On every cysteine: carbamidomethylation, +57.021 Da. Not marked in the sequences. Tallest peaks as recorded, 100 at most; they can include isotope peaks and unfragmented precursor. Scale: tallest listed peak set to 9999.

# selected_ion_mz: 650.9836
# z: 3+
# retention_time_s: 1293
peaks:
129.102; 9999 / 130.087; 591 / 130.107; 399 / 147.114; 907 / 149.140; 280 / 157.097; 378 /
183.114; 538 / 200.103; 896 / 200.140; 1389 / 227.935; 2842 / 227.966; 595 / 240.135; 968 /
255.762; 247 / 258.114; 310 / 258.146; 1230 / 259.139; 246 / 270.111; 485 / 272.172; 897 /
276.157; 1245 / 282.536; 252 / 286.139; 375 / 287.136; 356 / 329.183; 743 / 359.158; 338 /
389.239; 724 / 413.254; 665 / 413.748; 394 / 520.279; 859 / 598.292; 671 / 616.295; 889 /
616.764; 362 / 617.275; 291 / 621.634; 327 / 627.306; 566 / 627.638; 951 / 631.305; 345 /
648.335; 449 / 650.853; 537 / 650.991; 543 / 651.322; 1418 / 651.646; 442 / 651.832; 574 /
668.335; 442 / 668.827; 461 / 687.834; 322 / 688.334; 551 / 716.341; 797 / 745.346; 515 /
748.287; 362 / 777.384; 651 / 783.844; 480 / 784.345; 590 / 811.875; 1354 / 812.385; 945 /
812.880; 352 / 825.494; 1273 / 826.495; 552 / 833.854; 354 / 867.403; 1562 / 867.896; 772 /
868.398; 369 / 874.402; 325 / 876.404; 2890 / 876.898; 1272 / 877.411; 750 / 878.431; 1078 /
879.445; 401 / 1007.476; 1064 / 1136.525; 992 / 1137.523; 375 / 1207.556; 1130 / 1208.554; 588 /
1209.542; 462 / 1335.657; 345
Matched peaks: 147.114 -> y1; 276.157 -> y2; 389.239 -> y3; 520.279 -> y4; 648.335 -> y5; 777.384 -> y6; 878.431 -> y7; 1007.476 -> y8; 1136.525 -> y9; 1207.556 -> y10; 1335.657 -> y11; 668.335 -> y11++; 811.875 -> y14++; 876.404 -> y15++; 627.306 -> y16+++; 200.140 -> b2; 329.183 -> b3; 616.295 -> b6; 716.341 -> b13++; 129.102 -> y1-H2O; 130.087 -> y1-NH3; 258.146 -> y2-H2O; 631.305 -> y5-NH3; 867.403 -> y15-H2O++; 183.114 -> b2-NH3; 598.292 -> b6-H2O; 359.158 -> int. TEQ; 130.107 -> y1-H2O M+1; 627.638 -> y16+++ M+1; 876.898 -> y15++ M+1; 1137.523 -> y9 M+1; 1208.554 -> y10 M+1
Match: AKEGTEKAEETEQMIEK (0.99)
Modifications: none | Error: +1.9 ppm | Cleavages seen: 14 of 16 | Source protein: Synaptic vesicle membrane protein VAT-1 homolog-like (VAT1L, A0A0N8ESL4) | Position in protein: 2-18 | Protein's organism: Heterocephalus glaber | Precursor neutral mass: 1949.929 Da | Stretches of unproven order: G4-E6

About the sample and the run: The study covers Mus musculus and Heterocephalus glaber. The sample: extract: in-gel tryptic digest. The enzyme used for digestion was trypsin. MS instrument: Orbitrap Exploris 480 | fragmentation: HCD.